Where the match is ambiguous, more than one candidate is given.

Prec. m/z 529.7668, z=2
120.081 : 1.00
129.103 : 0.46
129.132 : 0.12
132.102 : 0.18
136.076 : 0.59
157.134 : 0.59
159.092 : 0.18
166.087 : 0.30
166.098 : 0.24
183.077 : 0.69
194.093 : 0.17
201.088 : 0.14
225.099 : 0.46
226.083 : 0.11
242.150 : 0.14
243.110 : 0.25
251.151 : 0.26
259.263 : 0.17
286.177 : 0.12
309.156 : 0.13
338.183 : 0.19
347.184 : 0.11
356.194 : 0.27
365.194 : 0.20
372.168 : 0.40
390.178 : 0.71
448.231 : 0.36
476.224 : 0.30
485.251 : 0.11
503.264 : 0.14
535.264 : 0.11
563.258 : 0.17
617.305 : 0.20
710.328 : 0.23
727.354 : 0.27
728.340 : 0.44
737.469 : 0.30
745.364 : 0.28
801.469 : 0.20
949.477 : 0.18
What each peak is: 120.081 (imm F); 390.178 (y3); 183.077 (b2-H2O); 225.099 (HS internal); 728.340 (y6-NH3); 372.168 (y3-H2O); 166.087 (y1); 745.364 (y6); 356.194 (IQN internal); 727.354 (y6-H2O); 251.151 (LH internal); 243.110 (QN internal); 617.305 (y5); 365.194 (NLH internal); 338.183 (LHS internal); 503.264 (y4); 242.150 (IQ internal); 201.088 (b2); 309.156 (y5++); 286.177 (a3); 485.251 (y4-H2O)
Peptide matches:
1) [+42.0106]-SAIQNLHSF	99%
Mods: acetylation on the N-terminus | Calculated mass: 1057.5193 Da | Error: -0.2 ppm | Matched intensity: 58% | Species: Homo sapiens | Order not shown by the fragments: S1-A2, H7-S8

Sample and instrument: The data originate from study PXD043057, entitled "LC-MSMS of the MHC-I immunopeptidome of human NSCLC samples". The sample was taken from Homo sapiens. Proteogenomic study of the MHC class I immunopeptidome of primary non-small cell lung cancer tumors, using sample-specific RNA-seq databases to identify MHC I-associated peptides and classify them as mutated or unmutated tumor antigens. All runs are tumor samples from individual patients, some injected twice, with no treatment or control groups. Sample details: material: lung tumor tissue; clinical group: non-small cell lung carcinoma; extract: MHC class I immunoprecipitation (W6/32), eluted peptides. A protease was not used on the sample before the peptides were measured. The mass spectrometer was orbitrap.